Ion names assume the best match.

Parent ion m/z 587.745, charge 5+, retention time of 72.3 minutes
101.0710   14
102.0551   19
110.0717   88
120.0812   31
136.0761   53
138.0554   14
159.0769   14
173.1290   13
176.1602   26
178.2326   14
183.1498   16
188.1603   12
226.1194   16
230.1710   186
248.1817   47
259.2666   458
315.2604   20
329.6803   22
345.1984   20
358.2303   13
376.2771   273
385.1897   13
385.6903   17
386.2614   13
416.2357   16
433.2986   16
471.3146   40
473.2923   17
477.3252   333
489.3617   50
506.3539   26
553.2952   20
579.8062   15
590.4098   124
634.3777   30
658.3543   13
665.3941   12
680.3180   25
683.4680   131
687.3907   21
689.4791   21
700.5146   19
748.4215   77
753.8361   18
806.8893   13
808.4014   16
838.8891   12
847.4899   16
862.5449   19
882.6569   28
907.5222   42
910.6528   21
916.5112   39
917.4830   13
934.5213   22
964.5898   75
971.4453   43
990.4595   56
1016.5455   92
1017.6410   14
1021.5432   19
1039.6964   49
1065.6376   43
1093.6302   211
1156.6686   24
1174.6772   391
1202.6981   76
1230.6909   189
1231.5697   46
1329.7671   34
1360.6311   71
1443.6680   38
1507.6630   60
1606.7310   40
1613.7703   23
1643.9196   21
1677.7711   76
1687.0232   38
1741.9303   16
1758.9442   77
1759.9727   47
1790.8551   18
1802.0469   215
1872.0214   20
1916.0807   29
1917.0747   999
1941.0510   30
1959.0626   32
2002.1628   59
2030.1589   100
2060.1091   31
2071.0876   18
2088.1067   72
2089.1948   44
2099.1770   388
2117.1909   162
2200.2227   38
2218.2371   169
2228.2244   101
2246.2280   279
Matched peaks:
- 102.0551: immonium E
- 110.0717: immonium H
- 120.0812: immonium F
- 230.1710: whole tag
- 376.2771: y1
- 473.2923: internal-K[+229.1629]D
- 477.3252: y2
- 590.4098: y3
- 634.3777: internal-K[+229.1629]FE
- 687.3907: internal-VK[+229.1629]DD
- 689.4791: y4
- 964.5898: b4
- 1065.6376: a5
- 1093.6302: b5
- 1202.6981: a6
- 1230.6909: b6
- 1329.7671: b7
- 1687.0232: b8
- 1802.0469: b9
- 1917.0747: b10
- 2002.1628: a11
- 2030.1589: b11
- 2089.1948: a12
- 2099.1770: b12-H2O
- 2117.1909: b12
- 2218.2371: a13
- 2228.2244: b13-H2O
- 2246.2280: b13
Candidate peptides:
  [+229.1629]-TK[+229.1629]FEEHVK[+229.1629]DDISEVITK[+229.1629], 99%
Elemental formula: C121[13C]16H224N26[15N]4O39 | Theoretical neutral mass: 2933.6885 Da | Share of listed intensity explained: 59% | Bond coverage: 13 of 16 | From protein: Sporulation membrane protein YtrI (ytrI, O34460) | Protein positions: 100-116 | Organism: Bacillus subtilis | Observed mass: 2933.689 Da

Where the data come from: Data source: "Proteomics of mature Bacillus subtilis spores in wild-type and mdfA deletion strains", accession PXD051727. Taxonomy: Bacillus subtilis PY79. Experimental condition: strain: PY79; material: mature spores; extract: high pH reversed-phase peptide fraction; fraction: 4. Digestion enzyme: trypsin. Tandem mass spectra were obtained on Orbitrap Fusion.